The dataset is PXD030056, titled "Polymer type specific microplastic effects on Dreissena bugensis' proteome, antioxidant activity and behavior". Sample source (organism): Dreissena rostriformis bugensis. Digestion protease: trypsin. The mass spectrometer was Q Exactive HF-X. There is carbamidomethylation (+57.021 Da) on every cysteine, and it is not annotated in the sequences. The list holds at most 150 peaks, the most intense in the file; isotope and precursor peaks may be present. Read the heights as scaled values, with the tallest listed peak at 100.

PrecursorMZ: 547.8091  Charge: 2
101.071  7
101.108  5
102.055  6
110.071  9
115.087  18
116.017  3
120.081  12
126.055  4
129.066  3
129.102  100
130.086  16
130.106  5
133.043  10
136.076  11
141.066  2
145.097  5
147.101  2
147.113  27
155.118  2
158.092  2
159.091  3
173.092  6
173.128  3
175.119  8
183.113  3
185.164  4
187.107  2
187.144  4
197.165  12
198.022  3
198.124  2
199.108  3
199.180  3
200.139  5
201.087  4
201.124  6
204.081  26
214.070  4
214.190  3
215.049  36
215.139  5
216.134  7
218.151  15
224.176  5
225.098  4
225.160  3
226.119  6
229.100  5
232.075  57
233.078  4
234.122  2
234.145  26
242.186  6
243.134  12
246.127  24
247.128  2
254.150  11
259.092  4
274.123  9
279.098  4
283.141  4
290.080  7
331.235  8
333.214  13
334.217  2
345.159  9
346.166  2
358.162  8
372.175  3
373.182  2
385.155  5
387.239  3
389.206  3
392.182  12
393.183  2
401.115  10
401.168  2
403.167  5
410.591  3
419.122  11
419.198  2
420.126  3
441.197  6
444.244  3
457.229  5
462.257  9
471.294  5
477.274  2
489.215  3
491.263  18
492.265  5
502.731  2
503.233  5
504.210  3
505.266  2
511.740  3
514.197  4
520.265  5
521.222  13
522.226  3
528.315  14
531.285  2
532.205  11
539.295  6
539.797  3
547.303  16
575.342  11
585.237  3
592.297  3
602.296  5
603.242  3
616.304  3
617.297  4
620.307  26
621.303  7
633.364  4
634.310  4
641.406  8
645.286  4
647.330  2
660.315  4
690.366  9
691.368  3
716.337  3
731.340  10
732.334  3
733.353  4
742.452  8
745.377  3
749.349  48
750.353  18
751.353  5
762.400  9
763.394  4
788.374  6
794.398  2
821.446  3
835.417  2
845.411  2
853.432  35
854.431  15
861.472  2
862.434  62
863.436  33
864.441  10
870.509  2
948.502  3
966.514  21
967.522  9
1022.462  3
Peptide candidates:
* KLYDIEVSK 0.99
Modifications: none
Chemical formula: C50H83N11O16
Monoisotopic mass: 1093.6019 Da
Error: +1.6 ppm
Matched intensity: 33%
Backbone bonds with an ion: 8 of 8
Measured neutral mass: 1093.604 Da
Residues the ladder does not order: none
Ions assigned: a(1) = 101.11; imm. E = 102.06; y(1)-H2O = 129.10; y(1)-NH3 = 130.09; y(1)-H2O iso1 = 130.11; imm. Y = 136.08; y(1) = 147.11; a(2) = 214.19; y(2)-H2O = 216.13; b(2)-H2O = 224.18; b(2)-NH3 = 225.16; y(2) = 234.15; b(2) = 242.19; y(3) = 333.21; y(3) iso1 = 334.22; internal DIE = 358.16; b(3)-H2O = 387.24; internal LYD = 392.18; internal LYD iso1 = 393.18; y(4)-H2O = 444.24; internal DIEV = 457.23; y(4) = 462.26; internal LYDI = 505.27; internal YDIE = 521.22; internal YDIE iso1 = 522.23; p-NH3²⁺ = 539.30; p-NH3²⁺ iso1 = 539.80; y(5) = 575.34; b(5) = 633.36; y(6) = 690.37; y(6) iso1 = 691.37; b(6)-NH3 = 745.38; b(6) = 762.40; y(7)-H2O = 835.42; y(7) = 853.43; y(7) iso1 = 854.43; b(7) = 861.47; b(8) = 948.50; y(8) = 966.51; y(8) iso1 = 967.52